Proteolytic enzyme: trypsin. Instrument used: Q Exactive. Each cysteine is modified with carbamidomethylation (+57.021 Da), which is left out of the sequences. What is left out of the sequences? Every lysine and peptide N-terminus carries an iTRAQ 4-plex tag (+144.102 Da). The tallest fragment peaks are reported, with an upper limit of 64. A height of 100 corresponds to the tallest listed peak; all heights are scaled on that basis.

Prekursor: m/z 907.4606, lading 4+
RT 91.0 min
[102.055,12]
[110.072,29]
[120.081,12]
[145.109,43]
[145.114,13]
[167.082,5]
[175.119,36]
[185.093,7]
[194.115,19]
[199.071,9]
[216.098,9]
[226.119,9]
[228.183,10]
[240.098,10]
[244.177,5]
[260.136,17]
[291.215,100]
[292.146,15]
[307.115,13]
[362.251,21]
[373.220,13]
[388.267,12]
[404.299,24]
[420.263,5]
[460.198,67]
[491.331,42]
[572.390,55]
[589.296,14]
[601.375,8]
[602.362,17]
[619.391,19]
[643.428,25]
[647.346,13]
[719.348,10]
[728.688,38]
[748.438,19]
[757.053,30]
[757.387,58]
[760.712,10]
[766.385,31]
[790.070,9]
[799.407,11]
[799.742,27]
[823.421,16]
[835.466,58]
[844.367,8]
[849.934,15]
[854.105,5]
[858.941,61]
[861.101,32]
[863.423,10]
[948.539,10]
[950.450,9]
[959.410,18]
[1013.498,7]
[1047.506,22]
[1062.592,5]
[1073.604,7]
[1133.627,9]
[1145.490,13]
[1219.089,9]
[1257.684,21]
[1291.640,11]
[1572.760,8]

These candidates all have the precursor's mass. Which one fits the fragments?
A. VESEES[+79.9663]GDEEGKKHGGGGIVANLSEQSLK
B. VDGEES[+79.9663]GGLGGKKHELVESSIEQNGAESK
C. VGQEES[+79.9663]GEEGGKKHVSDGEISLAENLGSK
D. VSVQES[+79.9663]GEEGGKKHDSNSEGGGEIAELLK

VESEES[+79.9663]GDEEGKKHGGGGIVANLSEQSLK, option A. Counting the matched b and y ions gives 12 for A, 2 for B, 3 for C and 3 for D.

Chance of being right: 95%
Matched peaks:
  291.215 y1
  835.466 y6
  145.109 intact tag
  491.331 y3
  110.072 imm. H
  404.299 y2
  619.391 y4
  748.438 y5
  959.410 b8-H3PO4
  602.362 y4-NH3
  589.296 b4
  373.220 b2
  102.055 imm. E
  948.539 y7
  1133.627 y9
  601.375 y4-H2O
  244.177 b1
  1062.592 y8